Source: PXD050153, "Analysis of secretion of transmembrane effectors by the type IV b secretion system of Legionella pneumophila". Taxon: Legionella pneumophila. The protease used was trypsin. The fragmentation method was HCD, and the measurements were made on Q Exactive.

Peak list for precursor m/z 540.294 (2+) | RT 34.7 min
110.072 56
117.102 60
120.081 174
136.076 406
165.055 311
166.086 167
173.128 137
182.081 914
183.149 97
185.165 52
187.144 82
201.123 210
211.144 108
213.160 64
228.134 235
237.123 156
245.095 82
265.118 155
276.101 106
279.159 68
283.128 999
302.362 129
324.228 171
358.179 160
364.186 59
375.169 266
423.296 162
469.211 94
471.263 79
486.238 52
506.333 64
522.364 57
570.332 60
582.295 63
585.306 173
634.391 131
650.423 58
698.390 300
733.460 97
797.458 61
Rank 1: VQM(ox)PILVTY [99%]
Molecular formula: C50H82N10O14S; Backbone bonds with an ion: 6 of 8; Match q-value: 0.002; Precursor neutral mass: 1078.573 Da; Stretches of unproven order: V1-Q2, P4-I5
Ion assignments:
- 136.076: imm Y
- 173.128: VT-CO internal
- 182.081: y1+
- 183.149: PI-CO internal
- 185.165: LV-CO internal
- 201.123: VT internal
- 211.144: PI internal
- 213.160: LV internal
- 228.134: b2+
- 245.095: M(ox)P internal
- 265.118: y2-H2O+
- 276.101: QM(ox) internal
- 283.128: y2+
- 324.228: PIL internal
- 358.179: M(ox)PI internal
- 364.186: y3-H2O+
- 375.169: b3+
- 423.296: PILV internal
- 471.263: M(ox)PIL internal
- 486.238: QM(ox)PI internal
- 585.306: b5+
- 634.391: b6-CH4SO+
- 698.390: b6+
- 733.460: b7-CH4SO+
- 797.458: b7+